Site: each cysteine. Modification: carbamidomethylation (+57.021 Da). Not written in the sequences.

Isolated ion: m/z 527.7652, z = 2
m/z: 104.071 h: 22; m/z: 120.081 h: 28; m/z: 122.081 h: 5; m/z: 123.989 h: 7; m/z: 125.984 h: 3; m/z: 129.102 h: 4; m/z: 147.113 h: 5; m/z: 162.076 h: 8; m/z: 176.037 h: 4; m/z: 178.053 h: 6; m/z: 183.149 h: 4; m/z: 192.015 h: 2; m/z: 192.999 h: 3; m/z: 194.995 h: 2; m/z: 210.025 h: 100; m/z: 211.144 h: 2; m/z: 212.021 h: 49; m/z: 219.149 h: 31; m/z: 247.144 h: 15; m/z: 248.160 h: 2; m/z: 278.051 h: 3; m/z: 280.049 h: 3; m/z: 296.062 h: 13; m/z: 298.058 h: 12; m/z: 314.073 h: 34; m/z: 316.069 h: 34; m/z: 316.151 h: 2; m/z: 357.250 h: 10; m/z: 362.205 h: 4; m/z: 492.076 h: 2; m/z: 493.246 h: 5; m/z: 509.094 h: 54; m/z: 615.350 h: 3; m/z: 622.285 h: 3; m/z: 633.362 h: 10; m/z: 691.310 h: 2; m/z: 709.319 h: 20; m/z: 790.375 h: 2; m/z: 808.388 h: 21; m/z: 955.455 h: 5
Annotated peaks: 120.08 is immonium F, 129.10 is y1-H2O, 147.11 is y1, 219.15 is a2, 247.14 is b2, 248.16 is y2, 316.15 is internal-VSE, 362.21 is y3, 493.25 is y4, 622.29 is y5, 691.31 is y6-H2O, 709.32 is y6, 790.38 is y7-H2O, 808.39 is y7, 955.46 is y8
Peptide matches:
  VFVSEMNTK, 99%
PTMs: none | Elemental formula: C46H75N11O15S | Calculated mass: 1053.5165 Da | Matched intensity: 28% | Cleavages seen: 8 of 8 | Neutral mass: 1053.516 Da | Residues whose order the peaks leave open: none

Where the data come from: The proteins underwent trypsin digestion. For these measurements the instrument was Q Exactive and fragmentation was done by HCD.